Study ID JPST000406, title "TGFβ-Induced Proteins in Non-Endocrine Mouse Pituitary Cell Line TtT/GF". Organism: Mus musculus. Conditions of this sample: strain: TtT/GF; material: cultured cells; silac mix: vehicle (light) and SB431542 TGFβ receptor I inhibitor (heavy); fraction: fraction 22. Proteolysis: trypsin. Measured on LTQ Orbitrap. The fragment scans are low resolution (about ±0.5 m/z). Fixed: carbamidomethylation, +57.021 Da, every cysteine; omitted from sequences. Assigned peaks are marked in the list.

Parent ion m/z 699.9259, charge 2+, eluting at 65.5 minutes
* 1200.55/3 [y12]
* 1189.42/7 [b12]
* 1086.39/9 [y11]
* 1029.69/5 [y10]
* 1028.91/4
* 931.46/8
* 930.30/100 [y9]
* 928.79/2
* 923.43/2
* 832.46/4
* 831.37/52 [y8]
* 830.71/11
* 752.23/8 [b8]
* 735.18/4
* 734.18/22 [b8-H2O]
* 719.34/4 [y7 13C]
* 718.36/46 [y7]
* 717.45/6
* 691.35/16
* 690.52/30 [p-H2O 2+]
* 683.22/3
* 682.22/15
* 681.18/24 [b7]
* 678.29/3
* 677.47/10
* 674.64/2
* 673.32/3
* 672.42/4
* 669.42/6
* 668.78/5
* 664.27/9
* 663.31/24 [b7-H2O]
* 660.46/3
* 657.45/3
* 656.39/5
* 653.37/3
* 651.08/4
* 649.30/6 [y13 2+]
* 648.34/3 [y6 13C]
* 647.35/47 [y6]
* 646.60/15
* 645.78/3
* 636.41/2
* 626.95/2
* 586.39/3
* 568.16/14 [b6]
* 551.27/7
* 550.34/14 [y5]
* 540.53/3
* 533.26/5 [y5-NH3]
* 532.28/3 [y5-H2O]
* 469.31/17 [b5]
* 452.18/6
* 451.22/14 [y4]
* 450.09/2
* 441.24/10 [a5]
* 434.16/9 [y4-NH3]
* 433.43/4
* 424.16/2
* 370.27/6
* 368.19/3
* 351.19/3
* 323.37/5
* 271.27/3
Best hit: TPNGVVLAPVQLGK[+6.0201] (prob. 0.99)
Mods: a heavy SILAC label on K14
Monoisotopic mass: 1397.8338 Da
Precursor error: +2.5 ppm
Bonds covered: 11 of 13
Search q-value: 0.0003
Source protein: Cytoplasmic dynein 1 heavy chain 1 (Dync1h1, Q9JHU4)
Neutral mass: 1397.837 Da
Order not shown by the fragments: Q11-L12, G13-K14